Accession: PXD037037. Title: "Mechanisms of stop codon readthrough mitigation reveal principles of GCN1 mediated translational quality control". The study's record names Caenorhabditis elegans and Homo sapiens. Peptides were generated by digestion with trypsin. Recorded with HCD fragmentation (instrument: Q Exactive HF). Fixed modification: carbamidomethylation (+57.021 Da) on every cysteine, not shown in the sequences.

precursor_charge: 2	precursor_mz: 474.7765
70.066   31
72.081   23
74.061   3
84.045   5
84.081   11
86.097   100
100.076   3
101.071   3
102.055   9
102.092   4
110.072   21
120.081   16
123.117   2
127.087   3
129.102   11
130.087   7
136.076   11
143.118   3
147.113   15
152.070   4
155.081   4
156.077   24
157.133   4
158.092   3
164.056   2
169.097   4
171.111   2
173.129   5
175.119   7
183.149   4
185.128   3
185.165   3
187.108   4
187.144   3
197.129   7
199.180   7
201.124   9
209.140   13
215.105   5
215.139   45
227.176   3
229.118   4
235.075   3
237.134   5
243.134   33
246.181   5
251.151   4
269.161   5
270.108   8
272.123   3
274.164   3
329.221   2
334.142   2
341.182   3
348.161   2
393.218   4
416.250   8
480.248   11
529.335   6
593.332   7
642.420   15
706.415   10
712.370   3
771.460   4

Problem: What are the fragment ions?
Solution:
147.113: y1+ +K
246.181: y2+ +V
393.218: y3+ +M[Oxidation]
480.248: y4+ +S
593.332: y5+ +L
706.415: y6+ +L
243.134: b2+ +LE
129.102: y1-H2O+
130.087: y1-NH3+
329.221: y3-CH4SO+
416.250: y4-CH4SO+
529.335: y5-CH4SO+
642.420: y6-CH4SO+
771.460: y7-CH4SO+
215.139: a2+
173.129: int LS-CO
199.180: int LL-CO
201.124: int LS
227.176: int LL
235.075: int SM[Oxidation]
334.142: int SM[Oxidation]V
348.161: int LSM[Oxidation]
72.081: Imm-V
84.045: Imm-E-H2O
84.081: Imm-K-NH3
86.097: Imm-L/I
102.055: Imm-E

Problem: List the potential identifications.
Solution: LELLSM[Oxidation]VK [firm]

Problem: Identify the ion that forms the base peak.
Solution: mz=86.097; ion=Imm-L/I; description=the immonium ion of leucine or isoleucine

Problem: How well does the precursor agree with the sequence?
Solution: +2.4 ppm, based on a calculated m/z of 474.7754.

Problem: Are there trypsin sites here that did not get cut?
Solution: Count: 0.